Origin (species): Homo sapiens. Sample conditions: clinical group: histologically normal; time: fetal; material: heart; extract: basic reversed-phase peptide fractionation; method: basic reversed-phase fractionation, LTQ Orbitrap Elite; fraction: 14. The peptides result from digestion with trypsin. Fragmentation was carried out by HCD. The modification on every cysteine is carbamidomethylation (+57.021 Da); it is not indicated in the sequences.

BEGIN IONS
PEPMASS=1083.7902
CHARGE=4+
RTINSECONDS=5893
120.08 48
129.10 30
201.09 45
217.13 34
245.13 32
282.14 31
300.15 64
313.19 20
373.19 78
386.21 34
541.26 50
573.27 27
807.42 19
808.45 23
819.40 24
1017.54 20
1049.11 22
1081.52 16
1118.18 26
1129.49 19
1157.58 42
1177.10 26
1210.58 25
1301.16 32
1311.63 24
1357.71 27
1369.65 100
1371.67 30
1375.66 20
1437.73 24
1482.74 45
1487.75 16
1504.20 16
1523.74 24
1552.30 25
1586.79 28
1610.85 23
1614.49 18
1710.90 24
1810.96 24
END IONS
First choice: EAVFPFQPGSVAEVCITFDQAN(+0.98)LTVKLPDGYEFKFPNR (confidence 50%); or EAVFPFQPGSVAEVCITFDQ(+0.98)ANLTVKLPDGYEFKFPNR (confidence 40%)
The site of the modification is ambiguous.
Protein match: Galectin-1 (LGALS1, P09382) | Location: 75-112 | Taxon: Homo sapiens | Neutral mass: 4331.132 Da
Peak assignments for the first candidate: 386.21 = y3, 808.45 = y6, 1157.58 = y9, 1369.65 = y11, 1482.74 = y12, 1610.85 = y13, 1810.96 = y15, 1177.10 = y20++, 1301.16 = y22++, 1357.71 = y23++, 1437.73 = y24++, 201.09 = b2, 300.15 = b3, 819.40 = b7, 282.14 = b3-H2O, 217.13 = internal FP-CO, 245.13 = internal FP, 373.19 = internal PFQ, 541.26 = internal PGSVAE, 120.08 = imm. F